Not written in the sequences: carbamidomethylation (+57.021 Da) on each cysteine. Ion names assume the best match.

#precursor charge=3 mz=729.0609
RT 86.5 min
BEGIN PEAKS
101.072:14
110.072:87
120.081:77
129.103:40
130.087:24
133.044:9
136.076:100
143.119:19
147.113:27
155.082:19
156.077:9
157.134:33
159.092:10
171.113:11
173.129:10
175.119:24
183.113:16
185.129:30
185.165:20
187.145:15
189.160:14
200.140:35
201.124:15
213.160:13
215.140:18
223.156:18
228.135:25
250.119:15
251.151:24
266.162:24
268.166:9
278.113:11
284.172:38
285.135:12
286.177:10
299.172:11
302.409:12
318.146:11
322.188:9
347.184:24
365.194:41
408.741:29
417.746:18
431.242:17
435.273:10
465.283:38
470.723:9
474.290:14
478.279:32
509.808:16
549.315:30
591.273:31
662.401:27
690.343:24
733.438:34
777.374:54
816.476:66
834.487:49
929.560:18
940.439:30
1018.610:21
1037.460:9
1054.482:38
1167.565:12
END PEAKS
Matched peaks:
y1 147.11
y2 284.17
y3 431.24
y4 591.27
y5 690.34
y6 777.37
y7 940.44
y7++ 470.72
y8 1054.48
y9 1167.57
b2 228.14
b3 365.19
b4 478.28
b5 549.32
b6 662.40
b7 733.44
b8 834.49
b8++ 417.75
b9++ 474.29
b10 1018.61
b10++ 509.81
y1-H2O 129.10
y1-NH3 130.09
y2-H2O 266.16
y8-NH3 1037.46
b3-H2O 347.18
b8-H2O 816.48
b8-H2O++ 408.74
b9-H2O 929.56
b9-H2O++ 465.28
a2 200.14
internal IA-CO 157.13
internal IA 185.13
internal TL-CO 187.15
internal TL 215.14
internal IH-CO 223.16
internal NY-CO 250.12
internal IH 251.15
internal LAT-H2O 268.17
internal NY 278.11
internal FH 285.14
internal LAT 286.18
internal ALN 299.17
internal HIA 322.19
internal IHIA 435.27
H immonium 110.07
F immonium 120.08
C(cam) immonium 133.04
Y immonium 136.08
ID: NIHIALATLALNYSVCFHK (0.99)
PTMs: only the fixed ones | Elemental formula: C100H157N27O26S | Calculated mass: 2184.1514 Da | Mass error: +4.3 ppm | Share of listed intensity explained: 87% | Backbone bonds with an ion: 17 of 18 | From protein: Phospholipase A-2-activating protein (PLAA, Q9Y263) | Position in protein: 697-715 | Species: Homo sapiens | Stretches of unproven order: N1-I2

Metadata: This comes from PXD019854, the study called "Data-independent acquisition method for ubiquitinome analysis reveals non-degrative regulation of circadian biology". The sample comes from Homo sapiens. Sample conditions: strain: U2OS; material: cells; treatment: MG132 (proteasome inhibitor); dose: 10 µM; time: 4 h; medium: DMEM with 10% fetal bovine serum; extract: diGly (K-ε-GG) antibody enrichment; fraction: pool P1. Protease used: trypsin. Which instrument and fragmentation? Q Exactive and HCD.